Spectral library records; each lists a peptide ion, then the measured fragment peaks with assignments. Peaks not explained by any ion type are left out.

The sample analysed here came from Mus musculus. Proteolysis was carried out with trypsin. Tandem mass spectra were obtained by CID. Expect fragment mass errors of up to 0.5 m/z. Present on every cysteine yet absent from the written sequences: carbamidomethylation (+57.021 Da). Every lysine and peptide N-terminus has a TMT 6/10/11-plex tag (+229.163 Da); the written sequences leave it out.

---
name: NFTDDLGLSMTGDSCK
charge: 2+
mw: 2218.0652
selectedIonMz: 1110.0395
peaks:
  - {mz: 1875.7, intensity: 75, annotation: "y15"}
  - {mz: 1843.6, intensity: 43, annotation: "b15"}
  - {mz: 1728.7, intensity: 72, annotation: "y14"}
  - {mz: 1683.7, intensity: 40, annotation: "b14"}
  - {mz: 1627.6, intensity: 120, annotation: "y13"}
  - {mz: 1597.6, intensity: 174, annotation: "b13 isotope"}
  - {mz: 1596.6, intensity: 710, annotation: "b13"}
  - {mz: 1513.6, intensity: 131, annotation: "y12 isotope"}
  - {mz: 1512.6, intensity: 641, annotation: "y12"}
  - {mz: 1481.5, intensity: 40, annotation: "b12"}
  - {mz: 1424.6, intensity: 73, annotation: "b11"}
  - {mz: 1406.6, intensity: 47, annotation: "b11-H2O"}
  - {mz: 1397.7, intensity: 948, annotation: "y11"}
  - {mz: 1379.5, intensity: 27, annotation: "y11-H2O"}
  - {mz: 1323.6, intensity: 72, annotation: "b10"}
  - {mz: 1305.6, intensity: 79, annotation: "b10-H2O"}
  - {mz: 1284.6, intensity: 391, annotation: "y10"}
  - {mz: 1228.5, intensity: 35, annotation: "y9 isotope"}
  - {mz: 1227.5, intensity: 138, annotation: "y9"}
  - {mz: 1192.3, intensity: 99, annotation: "b9"}
  - {mz: 1114.4, intensity: 256, annotation: "y8"}
  - {mz: 1101.1, intensity: 568, annotation: "p-H2O 2+"}
  - {mz: 1027.3, intensity: 144, annotation: "y7"}
  - {mz: 1010.3, intensity: 45, annotation: "y7-NH3"}
  - {mz: 993.2, intensity: 28, annotation: "b7 isotope"}
  - {mz: 992.3, intensity: 312, annotation: "b7"}
  - {mz: 935.3, intensity: 359, annotation: "b6"}
  - {mz: 896.3, intensity: 270, annotation: "y6"}
  - {mz: 822.3, intensity: 1000, annotation: "b5"}
  - {mz: 795.3, intensity: 152, annotation: "y5"}
  - {mz: 738.1, intensity: 50, annotation: "y4"}
  - {mz: 720.2, intensity: 28, annotation: "y4-H2O"}
  - {mz: 708.1, intensity: 34, annotation: "b4 isotope"}
  - {mz: 707.2, intensity: 660, annotation: "b4"}
  - {mz: 623.3, intensity: 834, annotation: "y3"}
  - {mz: 491.2, intensity: 58, annotation: "b2"}
  - {mz: 463.2, intensity: 25, annotation: "a2"}
  - {mz: 376.1, intensity: 95, annotation: "y1"}
  - {mz: 344.0, intensity: 33, annotation: "b1"}
Assignment confidence: 0.99